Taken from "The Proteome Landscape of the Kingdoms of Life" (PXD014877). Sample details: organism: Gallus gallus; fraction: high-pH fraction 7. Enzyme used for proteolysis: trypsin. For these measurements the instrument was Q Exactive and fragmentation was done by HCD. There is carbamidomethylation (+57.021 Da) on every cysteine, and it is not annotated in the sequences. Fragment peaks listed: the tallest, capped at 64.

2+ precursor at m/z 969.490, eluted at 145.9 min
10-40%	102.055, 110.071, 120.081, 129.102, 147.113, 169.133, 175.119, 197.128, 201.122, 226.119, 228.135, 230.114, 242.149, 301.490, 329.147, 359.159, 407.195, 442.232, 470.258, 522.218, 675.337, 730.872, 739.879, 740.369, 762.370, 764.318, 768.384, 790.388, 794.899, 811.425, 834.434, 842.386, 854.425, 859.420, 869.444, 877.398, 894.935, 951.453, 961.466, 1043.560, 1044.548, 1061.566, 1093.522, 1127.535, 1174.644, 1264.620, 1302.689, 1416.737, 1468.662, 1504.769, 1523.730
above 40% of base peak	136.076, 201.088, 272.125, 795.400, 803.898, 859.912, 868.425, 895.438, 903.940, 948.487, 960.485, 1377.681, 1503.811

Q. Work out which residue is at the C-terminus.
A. Leucine or isoleucine, symbol L/I.

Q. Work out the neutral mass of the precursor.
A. It is 1936.965 Da, since (m/z − 1.00728) × 2 gives that value.

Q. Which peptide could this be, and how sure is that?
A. EAAYSNQILHHLTQEAL
Probability correct: 98%

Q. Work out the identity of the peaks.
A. 811.425 = y7 | 948.487 = y8 | 1061.566 = y9 | 1174.644 = y10 | 1416.737 = y12 | 1503.811 = y13 | 869.444 = y15(2+) | 201.088 = b2 | 272.125 = b3 | 522.218 = b5 | 764.318 = b7 | 877.398 = b8 | 1127.535 = b10 | 1264.620 = b11 | 1377.681 = b12 | 739.879 = b13(2+) | 803.898 = b14(2+) | 868.425 = b15(2+) | 903.940 = b16(2+) | 442.232 = y4-18 | 1043.560 = y9-18 | 1044.548 = y9-17 | 730.872 = b13-18(2+) | 794.899 = b14-18(2+) | 795.400 = b14-17(2+) | 859.420 = b15-18(2+) | 859.912 = b15-17(2+) | 894.935 = b16-18(2+) | 895.438 = b16-17(2+) | 102.055 = a1 | 960.485 = precursor-18(2+) | 230.114 = int TQ | 242.149 = int QI | 329.147 = int QEA | 110.071 = H immonium | 136.076 = Y immonium

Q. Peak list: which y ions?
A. y7, y8, y9, y10, y12, y13 and y15.

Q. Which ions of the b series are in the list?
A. b2, b3, b5, b7, b8, b10, b11, b12, b13, b14, b15 and b16.

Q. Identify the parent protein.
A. Delta-1-pyrroline-5-carboxylate synthase (ALDH18A1, A0A8V0X9K4, Gallus gallus), residues 515 to 531.